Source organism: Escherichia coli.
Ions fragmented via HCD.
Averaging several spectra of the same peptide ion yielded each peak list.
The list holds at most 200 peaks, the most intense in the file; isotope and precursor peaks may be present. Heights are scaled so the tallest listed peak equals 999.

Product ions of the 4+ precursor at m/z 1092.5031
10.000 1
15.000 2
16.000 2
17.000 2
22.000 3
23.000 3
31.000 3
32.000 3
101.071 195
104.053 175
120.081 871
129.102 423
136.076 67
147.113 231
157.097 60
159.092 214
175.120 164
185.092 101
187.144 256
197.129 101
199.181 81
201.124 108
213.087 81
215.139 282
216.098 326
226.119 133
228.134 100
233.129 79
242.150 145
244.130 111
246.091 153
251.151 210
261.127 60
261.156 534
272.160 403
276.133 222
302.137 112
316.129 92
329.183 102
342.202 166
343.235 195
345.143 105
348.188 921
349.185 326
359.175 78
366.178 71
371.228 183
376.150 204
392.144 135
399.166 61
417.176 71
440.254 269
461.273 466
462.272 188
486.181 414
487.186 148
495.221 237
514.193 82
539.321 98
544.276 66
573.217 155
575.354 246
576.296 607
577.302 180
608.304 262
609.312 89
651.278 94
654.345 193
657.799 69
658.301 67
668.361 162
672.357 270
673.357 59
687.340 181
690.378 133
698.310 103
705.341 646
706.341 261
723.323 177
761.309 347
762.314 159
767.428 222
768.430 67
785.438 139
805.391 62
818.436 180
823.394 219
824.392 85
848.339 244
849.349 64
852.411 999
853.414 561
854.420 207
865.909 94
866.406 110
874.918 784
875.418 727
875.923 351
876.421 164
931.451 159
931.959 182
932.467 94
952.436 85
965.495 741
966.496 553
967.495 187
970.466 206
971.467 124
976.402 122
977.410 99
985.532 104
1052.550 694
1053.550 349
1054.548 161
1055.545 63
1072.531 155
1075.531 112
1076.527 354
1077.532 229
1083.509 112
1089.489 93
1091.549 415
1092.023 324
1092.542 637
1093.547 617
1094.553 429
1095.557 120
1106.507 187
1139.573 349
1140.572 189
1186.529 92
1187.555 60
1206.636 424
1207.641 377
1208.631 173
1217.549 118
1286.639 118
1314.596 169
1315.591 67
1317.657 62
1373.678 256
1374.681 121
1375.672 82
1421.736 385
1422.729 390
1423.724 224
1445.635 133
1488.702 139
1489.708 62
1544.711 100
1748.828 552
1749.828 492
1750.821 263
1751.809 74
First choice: LHDEISQFTDQMVMN[+0.9840]LADWETLPYDSFSPHQDIISSR [0.99]
Modified residues: deamidation on N15
Theoretical neutral mass: 4365.9835 Da
Explained intensity: 39%
Organism: Escherichia coli
Annotated peaks: 120.081 (imm F), 874.918 (y15++), 875.418 (y15++ isotope), 1052.550 (y9), 1748.828 (y15), 1749.828 (y15 isotope), 875.923 (y15++ 2nd isotope), 1139.573 (y10), 1053.550 (y9 isotope), 349.185 (y3), 672.357 (y6-H2O), 1750.821 (y15 2nd isotope), 608.304 (b5), 1373.678 (y12), 575.354 (y5), 495.221 (b4), 823.394 (b7), 159.092 (imm W), 251.151 (b2), 970.466 (b8), 376.150 (int(PYD)), 101.071 (imm Q), 1140.572 (y10 isotope), 931.959 (y16++ isotope), 687.340 (y12++), 818.436 (y7), 723.323 (b12++), 104.053 (imm M), 1314.596 (b11), 342.202 (int(DII)), 876.421 (y15++ 3rd isotope), 175.120 (y1), 1054.548 (y9 2nd isotope), 931.451 (y16++), 1488.702 (y13), 1445.635 (b12), 690.378 (y6), 971.467 (b8 isotope), 1374.681 (y12 isotope), 1286.639 (y11), 866.406 (y15-NH3++), 345.143 (int(TDQ)), 329.183 (int(ISQ)), 1544.711 (b13), 865.909 (y15-H2O++), 932.467 (y16++ 2nd isotope), 1186.529 (b10), 609.312 (b5 isotope), 952.436 (b16++), 824.392 (b7 isotope), 1375.672 (y12 2nd isotope), 359.175 (int(QMV)), 1751.809 (y15 3rd isotope), 417.176 (int(WET)), 366.178 (b3), 657.799 (b11++), 658.301 (b11++ isotope), 136.076 (imm Y), 1315.591 (b11 isotope), 1055.545 (y9 3rd isotope), 805.391 (b7-H2O), 1489.708 (y13 isotope), 399.166 (int(WET-H2O)), 673.357 (y6-H2O isotope)